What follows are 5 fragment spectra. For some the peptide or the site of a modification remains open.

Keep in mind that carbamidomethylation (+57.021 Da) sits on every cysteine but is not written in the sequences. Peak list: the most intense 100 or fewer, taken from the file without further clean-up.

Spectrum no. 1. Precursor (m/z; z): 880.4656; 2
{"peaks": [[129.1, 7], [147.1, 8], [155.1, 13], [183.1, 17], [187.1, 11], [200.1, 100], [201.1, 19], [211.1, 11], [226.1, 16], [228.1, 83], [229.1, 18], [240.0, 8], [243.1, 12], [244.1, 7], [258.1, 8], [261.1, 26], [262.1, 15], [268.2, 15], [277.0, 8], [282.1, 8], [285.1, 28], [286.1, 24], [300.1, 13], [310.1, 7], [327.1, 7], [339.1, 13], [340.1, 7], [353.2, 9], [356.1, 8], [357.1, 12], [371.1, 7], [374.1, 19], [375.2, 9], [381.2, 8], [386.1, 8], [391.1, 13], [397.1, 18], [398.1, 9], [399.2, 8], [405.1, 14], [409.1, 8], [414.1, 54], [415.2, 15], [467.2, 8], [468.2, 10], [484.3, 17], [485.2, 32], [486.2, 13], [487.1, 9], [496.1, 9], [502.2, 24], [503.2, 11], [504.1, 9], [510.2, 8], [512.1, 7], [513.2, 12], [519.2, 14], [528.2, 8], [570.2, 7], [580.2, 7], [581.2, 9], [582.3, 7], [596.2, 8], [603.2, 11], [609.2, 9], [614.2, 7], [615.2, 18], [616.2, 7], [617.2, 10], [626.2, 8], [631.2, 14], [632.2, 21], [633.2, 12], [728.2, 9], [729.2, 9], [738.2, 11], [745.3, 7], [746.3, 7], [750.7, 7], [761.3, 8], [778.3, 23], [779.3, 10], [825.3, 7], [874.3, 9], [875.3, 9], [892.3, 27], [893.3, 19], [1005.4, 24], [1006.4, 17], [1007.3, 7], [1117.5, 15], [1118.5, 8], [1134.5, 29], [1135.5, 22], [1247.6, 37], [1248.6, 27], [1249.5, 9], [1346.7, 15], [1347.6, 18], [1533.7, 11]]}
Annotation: 147.1 y(1) +K; 261.1 y(2) +N; 374.1 y(3) +L; 502.2 y(4) +Q; 631.2 y(5) +E; 778.3 y(6) +F; 892.3 y(7) +N; 1005.4 y(8) +L; 1134.5 y(9) +E; 1247.6 y(10) +L; 1346.7 y(11) +V; 228.1 b(2) +NL; 285.1 b(3) +G; 414.1 b(4) +E; 513.2 b(5) +V; 626.2 b(6) +L; 129.1 y(1)-H2O; 356.1 y(3)-H2O; 357.1 y(3)-NH3; 484.3 y(4)-H2O; 614.2 y(5)-NH3; 761.3 y(6)-NH3; 874.3 y(7)-H2O; 1117.5 y(9)-NH3; 211.1 b(2)-NH3; 397.1 b(4)-NH3; 496.1 b(5)-NH3; 609.2 b(6)-NH3; 200.1 a(2); 386.1 a(4); 485.2 a(5) or y(4)-NH3; 738.2 b(7)-NH3 or y(12)++; 415.2 b(4) M+1; 779.3 y(6) M+1; 893.3 y(7) M+1; 1006.4 y(8) M+1; 1118.5 y(9)-NH3 M+1; 1135.5 y(9) M+1; 1248.6 y(10) M+1
Match: NLGEVLELNFEQLNK
Est. probability: 99%
Lower-ranked matches: n/a

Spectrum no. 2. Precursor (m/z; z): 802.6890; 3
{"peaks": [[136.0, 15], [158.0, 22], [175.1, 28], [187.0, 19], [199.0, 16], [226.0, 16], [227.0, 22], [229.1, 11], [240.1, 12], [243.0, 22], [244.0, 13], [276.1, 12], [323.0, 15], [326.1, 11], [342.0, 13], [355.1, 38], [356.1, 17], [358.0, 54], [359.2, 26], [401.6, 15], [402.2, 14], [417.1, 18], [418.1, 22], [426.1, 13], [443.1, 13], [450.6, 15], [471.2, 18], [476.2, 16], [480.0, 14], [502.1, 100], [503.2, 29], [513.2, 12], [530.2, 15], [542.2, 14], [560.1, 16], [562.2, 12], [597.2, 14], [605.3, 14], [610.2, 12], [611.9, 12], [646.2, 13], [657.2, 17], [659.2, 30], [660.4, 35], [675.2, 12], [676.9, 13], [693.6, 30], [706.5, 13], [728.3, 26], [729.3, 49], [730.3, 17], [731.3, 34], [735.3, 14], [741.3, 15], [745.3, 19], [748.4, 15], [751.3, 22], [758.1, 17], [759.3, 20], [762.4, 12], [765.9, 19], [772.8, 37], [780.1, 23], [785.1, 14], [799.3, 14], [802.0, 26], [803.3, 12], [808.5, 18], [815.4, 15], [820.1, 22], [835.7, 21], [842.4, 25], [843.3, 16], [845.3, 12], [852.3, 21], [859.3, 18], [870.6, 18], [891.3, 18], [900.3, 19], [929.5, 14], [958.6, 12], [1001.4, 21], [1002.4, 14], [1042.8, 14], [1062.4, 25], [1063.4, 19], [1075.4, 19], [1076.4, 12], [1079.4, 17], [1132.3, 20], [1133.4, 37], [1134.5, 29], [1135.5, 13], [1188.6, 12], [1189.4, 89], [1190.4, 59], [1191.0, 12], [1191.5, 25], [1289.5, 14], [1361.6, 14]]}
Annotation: 175.1 y(1) +R; 418.1 y(3) +KD; 728.3 y(5) +FY; 900.3 y(7) +GD; 1001.4 y(8) +T; 1132.3 y(9) +M; 1189.4 y(10) +G; 1062.4 y(18)++; 158.0 a(2) or y(1)-NH3; 136.0 imm Y; 1002.4 y(8) M+1; 1190.4 y(10) M+1
Match: NAPEQVSNMM[+15.9949]VGMTGDFYKDR
Est. probability: 45%
Lower-ranked matches: NAPEQVSNM[+15.9949]MVGMTGDFYKDR [40%]

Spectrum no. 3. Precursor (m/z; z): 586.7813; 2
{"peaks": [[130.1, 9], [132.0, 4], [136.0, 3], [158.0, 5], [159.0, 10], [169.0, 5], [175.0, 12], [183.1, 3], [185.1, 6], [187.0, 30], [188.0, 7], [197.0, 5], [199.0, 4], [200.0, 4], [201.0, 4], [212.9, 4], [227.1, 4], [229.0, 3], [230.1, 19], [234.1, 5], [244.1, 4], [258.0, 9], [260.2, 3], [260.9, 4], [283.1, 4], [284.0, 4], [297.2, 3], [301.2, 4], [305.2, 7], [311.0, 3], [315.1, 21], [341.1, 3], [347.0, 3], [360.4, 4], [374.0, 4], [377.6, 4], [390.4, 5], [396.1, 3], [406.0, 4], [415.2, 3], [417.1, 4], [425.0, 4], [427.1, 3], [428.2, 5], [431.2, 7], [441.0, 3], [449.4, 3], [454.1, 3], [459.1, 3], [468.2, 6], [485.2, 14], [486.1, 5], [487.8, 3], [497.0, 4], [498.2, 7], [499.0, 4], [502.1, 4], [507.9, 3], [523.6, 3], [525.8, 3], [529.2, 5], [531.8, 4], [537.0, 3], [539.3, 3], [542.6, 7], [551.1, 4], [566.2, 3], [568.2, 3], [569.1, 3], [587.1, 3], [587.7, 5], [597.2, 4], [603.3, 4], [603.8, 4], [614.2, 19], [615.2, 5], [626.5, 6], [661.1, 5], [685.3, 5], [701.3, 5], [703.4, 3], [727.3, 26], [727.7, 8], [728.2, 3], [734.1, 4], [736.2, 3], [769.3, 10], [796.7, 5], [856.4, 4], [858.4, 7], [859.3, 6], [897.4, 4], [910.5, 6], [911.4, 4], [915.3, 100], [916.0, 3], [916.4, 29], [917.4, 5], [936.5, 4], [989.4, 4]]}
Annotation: 175.0 y(1) +R; 485.2 y(3) +YF; 614.2 y(4) +E; 727.3 y(5) +L; 858.4 y(6) +M; 915.3 y(7) +G; 258.0 b(2) +AW; 315.1 b(3) +G; 158.0 y(1)-NH3; 468.2 y(3)-NH3; 597.2 y(4)-NH3; 897.4 y(7)-H2O; 428.2 b(4)-H2O; 230.1 a(2); 136.0 imm Y; 159.0 imm W; 486.1 y(3) M+1; 615.2 y(4) M+1
Match: AWGMLEYFR
Est. probability: 99%
Lower-ranked matches: n/a

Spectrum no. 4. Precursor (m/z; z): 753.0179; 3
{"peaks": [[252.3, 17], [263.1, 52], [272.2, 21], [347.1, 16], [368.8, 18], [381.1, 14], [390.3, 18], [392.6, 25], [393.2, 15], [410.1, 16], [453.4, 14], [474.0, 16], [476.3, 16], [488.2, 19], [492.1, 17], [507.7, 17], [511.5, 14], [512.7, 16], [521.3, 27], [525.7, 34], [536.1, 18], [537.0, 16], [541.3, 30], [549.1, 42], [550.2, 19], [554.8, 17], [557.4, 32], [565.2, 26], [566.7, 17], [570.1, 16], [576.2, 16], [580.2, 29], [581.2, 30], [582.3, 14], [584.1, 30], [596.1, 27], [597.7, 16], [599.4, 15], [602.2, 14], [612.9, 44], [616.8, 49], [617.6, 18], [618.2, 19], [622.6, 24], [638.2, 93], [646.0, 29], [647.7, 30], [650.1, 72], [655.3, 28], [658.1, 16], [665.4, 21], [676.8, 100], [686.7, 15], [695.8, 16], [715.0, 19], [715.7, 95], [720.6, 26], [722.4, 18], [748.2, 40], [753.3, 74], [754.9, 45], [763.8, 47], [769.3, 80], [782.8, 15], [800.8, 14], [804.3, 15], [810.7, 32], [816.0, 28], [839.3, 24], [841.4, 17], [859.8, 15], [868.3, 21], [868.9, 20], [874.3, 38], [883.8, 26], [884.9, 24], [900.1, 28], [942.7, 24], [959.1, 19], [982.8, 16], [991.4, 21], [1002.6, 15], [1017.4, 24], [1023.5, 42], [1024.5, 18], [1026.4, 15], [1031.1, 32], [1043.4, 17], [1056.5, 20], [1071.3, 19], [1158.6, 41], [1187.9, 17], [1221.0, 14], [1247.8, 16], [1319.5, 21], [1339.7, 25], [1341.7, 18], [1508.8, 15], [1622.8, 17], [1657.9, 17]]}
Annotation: 488.2 y(4); 1023.5 y(9); 1339.7 y(13); 883.8 y(17)++; 263.1 b(2) +M[+15.9949]D; 492.1 b(4) +TQ; 1024.5 y(9) M+1
Match: M[+15.9949]DTQPSNQGASTPHTAEEVLK
Est. probability: 90%
Lower-ranked matches: n/a

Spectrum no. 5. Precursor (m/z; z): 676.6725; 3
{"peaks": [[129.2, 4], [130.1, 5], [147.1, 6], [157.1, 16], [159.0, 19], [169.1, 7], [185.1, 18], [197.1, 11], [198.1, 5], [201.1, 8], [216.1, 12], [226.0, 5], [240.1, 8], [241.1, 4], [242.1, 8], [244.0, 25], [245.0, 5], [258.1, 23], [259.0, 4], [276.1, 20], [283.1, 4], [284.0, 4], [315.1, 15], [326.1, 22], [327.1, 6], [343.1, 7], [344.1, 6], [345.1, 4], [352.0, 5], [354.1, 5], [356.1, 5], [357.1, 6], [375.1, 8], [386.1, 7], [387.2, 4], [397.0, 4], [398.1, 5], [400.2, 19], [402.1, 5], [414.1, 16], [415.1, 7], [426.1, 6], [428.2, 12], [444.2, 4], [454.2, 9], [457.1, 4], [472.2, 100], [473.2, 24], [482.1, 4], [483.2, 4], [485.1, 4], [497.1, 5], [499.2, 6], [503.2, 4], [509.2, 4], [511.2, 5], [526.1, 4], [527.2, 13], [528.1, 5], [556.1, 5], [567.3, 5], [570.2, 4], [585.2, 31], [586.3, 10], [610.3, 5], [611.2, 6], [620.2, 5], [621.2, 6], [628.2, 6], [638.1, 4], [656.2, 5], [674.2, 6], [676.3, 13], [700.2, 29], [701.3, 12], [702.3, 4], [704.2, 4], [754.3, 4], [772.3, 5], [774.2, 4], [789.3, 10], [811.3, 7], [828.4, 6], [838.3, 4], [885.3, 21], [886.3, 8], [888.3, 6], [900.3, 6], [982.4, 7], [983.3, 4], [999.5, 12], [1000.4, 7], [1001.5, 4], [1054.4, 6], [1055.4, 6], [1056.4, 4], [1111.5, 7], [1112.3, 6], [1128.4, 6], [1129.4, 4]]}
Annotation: 147.1 y(1) +K; 276.1 y(2) +E; 375.1 y(3) +V; 472.2 y(4) +P; 585.2 y(5) +L; 700.2 y(6) +D; 828.4 y(7) +Q; 885.3 y(8) +G; 999.5 y(9) +N; 1128.4 y(10) +E; 185.1 b(2) +IA; 242.1 b(3) +G; 428.2 b(4) +W; 527.2 b(5) +V; 628.2 b(6) +T; 772.3 b(8) +GS; 900.3 b(9) +Q; 258.1 y(2)-H2O; 357.1 y(3)-H2O; 454.2 y(4)-H2O; 567.3 y(5)-H2O; 811.3 y(7)-NH3; 509.2 b(5)-H2O; 610.3 b(6)-H2O; 754.3 b(8)-H2O; 157.1 a(2); 400.2 a(4); 159.0 imm W; 473.2 y(4) M+1; 528.1 b(5) M+1; 586.3 y(5) M+1; 701.3 y(6) M+1; 886.3 y(8) M+1; 1000.4 y(9) M+1; 1129.4 y(10) M+1
Match: IAGWVTGSQENGQDLPVEK
Est. probability: 99%
Lower-ranked matches: n/a

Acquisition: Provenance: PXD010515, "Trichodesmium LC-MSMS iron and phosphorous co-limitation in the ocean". The sample is from Trichodesmium erythraeum IMS101. Sample conditions: strain: IMS101. The sample was digested using trypsin. The instrument was Orbitrap Fusion. Fragment tolerance: 0.5 m/z.